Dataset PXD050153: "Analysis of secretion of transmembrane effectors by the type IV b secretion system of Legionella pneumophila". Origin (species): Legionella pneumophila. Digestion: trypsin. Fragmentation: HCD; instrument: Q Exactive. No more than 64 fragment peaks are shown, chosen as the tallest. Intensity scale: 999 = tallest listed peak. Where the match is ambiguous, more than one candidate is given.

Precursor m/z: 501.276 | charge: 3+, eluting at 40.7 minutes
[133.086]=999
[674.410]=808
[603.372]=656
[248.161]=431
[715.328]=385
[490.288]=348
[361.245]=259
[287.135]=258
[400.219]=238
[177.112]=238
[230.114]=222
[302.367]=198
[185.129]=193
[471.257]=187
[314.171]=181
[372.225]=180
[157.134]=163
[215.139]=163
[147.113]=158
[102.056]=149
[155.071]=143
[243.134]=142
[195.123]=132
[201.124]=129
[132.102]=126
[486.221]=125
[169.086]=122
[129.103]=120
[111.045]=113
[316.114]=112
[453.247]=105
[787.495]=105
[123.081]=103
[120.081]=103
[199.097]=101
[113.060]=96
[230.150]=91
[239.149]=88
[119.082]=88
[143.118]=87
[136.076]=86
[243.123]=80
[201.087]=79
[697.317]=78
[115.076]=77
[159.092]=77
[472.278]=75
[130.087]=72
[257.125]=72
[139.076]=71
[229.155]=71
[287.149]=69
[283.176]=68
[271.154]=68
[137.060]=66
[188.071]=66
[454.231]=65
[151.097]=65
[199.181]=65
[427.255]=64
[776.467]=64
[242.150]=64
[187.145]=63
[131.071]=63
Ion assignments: 102.056 [imm. E]; 129.103 [y1-H2O]; 130.087 [y1-NH3]; 147.113 [y1]; 157.134 [internal IA-CO]; 185.129 [internal IA]; 187.145 [internal IT-CO]; 201.087 [internal AE]; 215.139 [internal IT]; 230.114 [b2]; 230.150 [y2-H2O]; 242.150 [internal GIA]; 243.134 [internal LE]; 248.161 [y2]; 287.135 [b3]; 314.171 [internal IAE]; 316.114 [internal AED]; 361.245 [y3]; 372.225 [a4]; 400.219 [b4]; 427.255 [internal LALE]; 453.247 [b5-H2O]; 454.231 [b5-NH3]; 471.257 [b5]; 472.278 [y4-H2O]; 490.288 [y4]; 603.372 [y5]; 674.410 [y6]; 697.317 [b7-H2O]; 715.328 [b7]; 787.495 [y7]
Best match: TQGIAEDLALEITK
Confidence: secure, 99%
Modified residues: none
Molecular formula: C65H112N16O24
Theoretical neutral mass: 1500.8035 Da
Share of listed intensity explained: 60%
Bond coverage: 11 of 13
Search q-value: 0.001
Measured neutral mass: 1500.806 Da